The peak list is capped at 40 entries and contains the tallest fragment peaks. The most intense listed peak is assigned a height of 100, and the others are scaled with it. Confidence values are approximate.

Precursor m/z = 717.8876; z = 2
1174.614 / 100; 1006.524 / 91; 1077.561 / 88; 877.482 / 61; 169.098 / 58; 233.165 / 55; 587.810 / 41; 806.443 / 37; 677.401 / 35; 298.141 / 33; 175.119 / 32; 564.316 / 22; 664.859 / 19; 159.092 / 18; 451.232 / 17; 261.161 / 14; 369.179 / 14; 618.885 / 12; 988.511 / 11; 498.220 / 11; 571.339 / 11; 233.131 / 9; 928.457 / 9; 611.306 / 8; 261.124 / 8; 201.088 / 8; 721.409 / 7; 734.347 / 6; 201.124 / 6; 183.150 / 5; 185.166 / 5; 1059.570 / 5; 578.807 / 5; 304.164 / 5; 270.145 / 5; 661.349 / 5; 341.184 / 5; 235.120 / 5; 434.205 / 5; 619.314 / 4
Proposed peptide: LFPAEAELLFER, probability 99%
Modifications: none
Elemental formula: C68H103N15O19
Calculated monoisotopic mass: 1433.7555 Da
Mass error: +3.6 ppm
Matched intensity: 84%
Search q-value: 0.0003
Precursor neutral mass: 1433.761 Da
Order not fixed by the main ion series: none
What each peak is:
1174.614 / 100 (y10); 1006.524 / 91 (y8); 1077.561 / 88 (y9); 877.482 / 61 (y7); 169.098 / 58 (int(PA)); 233.165 / 55 (a2); 587.810 / 41 (y10++); 806.443 / 37 (y6); 677.401 / 35 (y5); 298.141 / 33 (int(PAE)); 175.119 / 32 (y1); 564.316 / 22 (y4); 664.859 / 19 (?); 159.092 / 18 (?); 451.232 / 17 (y3); 261.161 / 14 (b2); 369.179 / 14 (int(PAEA)); 618.885 / 12 (?); 988.511 / 11 (y8-H2O); 498.220 / 11 (int(PAEAE)); 571.339 / 11 (?); 233.131 / 9 (?); 928.457 / 9 (?); 611.306 / 8 (int(PAEAEL)); 261.124 / 8 (?); 201.088 / 8 (int(AE)); 721.409 / 7 (?); 734.347 / 6 (?); 201.124 / 6 (?); 183.150 / 5 (?); 185.166 / 5 (?); 1059.570 / 5 (?); 578.807 / 5 (y10-H2O++); 304.164 / 5 (y2); 270.145 / 5 (?); 661.349 / 5 (y11++); 341.184 / 5 (?); 235.120 / 5 (?); 434.205 / 5 (y3-NH3); 619.314 / 4 (?)

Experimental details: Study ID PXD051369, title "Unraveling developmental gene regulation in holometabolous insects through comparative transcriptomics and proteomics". The material is from Bombyx mori. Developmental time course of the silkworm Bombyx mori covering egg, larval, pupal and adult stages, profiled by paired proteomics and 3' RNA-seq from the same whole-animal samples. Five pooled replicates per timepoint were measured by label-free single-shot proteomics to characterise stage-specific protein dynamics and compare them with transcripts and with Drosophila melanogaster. The sample: material: whole animal; time: pupa, day 3 post-pupation; stage: pupa. The sample was digested using trypsin. Instrument used: Orbitrap Exploris 480. Fragmentation used: HCD.